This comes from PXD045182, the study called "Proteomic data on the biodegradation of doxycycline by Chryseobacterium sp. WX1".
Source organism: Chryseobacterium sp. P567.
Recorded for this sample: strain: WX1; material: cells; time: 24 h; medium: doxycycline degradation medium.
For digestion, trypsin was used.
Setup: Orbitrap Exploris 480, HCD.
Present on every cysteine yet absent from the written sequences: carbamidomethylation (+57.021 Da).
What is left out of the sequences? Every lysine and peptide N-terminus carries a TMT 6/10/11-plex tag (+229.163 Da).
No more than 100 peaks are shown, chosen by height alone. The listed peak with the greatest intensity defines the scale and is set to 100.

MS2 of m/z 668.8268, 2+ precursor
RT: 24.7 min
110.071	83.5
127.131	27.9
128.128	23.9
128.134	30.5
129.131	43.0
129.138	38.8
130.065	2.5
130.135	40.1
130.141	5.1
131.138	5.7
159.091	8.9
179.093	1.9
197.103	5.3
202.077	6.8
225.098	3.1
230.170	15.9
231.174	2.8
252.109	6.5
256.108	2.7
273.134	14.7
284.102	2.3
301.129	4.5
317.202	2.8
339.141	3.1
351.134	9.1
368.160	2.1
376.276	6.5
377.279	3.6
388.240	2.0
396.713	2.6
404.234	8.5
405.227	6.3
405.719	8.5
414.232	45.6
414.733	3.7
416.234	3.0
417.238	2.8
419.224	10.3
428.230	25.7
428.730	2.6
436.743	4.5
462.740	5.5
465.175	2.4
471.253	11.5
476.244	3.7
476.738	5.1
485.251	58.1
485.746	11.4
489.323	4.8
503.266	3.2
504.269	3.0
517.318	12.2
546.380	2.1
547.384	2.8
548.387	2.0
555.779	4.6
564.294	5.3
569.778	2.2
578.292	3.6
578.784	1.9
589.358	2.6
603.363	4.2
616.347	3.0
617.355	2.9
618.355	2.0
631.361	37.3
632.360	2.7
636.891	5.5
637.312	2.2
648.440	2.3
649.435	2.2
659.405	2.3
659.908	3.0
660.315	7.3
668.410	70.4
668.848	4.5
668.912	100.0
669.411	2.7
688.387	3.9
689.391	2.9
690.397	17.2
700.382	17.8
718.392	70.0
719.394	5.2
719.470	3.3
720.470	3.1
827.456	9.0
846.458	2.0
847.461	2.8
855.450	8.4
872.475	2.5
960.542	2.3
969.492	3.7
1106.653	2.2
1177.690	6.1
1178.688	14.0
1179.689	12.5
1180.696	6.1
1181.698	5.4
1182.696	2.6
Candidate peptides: {"SSINSHNWY": "99%"}
Molecular formula: C57[13C]4H86N15[15N]O18 | Mass error: -1.5 ppm | Cleavages seen: 8 of 8 | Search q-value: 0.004 | Observed mass: 1335.639 Da | Termini: one end was not made by the enzyme | Order not fixed by the main ion series: none
Fragment assignments:
y2 +WY 368.160
b1 +S 317.202
b2 +S 404.234
b3 +I 517.318
b4 +N 631.361
b5 +S 718.392
b6 +H 855.450
b6++ 428.230
b7 +N 969.492
b7++ 485.251
b8++ +W 578.292
y3-NH3 465.175
b5-H2O 700.382
b6-H2O++ 419.224
b7-H2O++ 476.244
b7-NH3++ 476.738
b8-NH3++ 569.778
a3 489.323
a4 603.363
a5 690.397
a6 827.456
precursor-NH3++ 660.315
int SH-CO 197.103
int SH 225.098
int HN 252.109
int NW-CO 273.134
int NW 301.129
int NSH 339.141
immonium H 110.071
immonium W 159.091
tag ion 230.170
reporter 127.131
reporter 128.128
reporter 128.134
reporter 129.131
reporter 129.138
reporter 130.135
reporter 130.141
reporter 131.138
tag ion isotope 231.174
b6++ isotope 428.730
b4 isotope 632.360
b5 isotope 719.394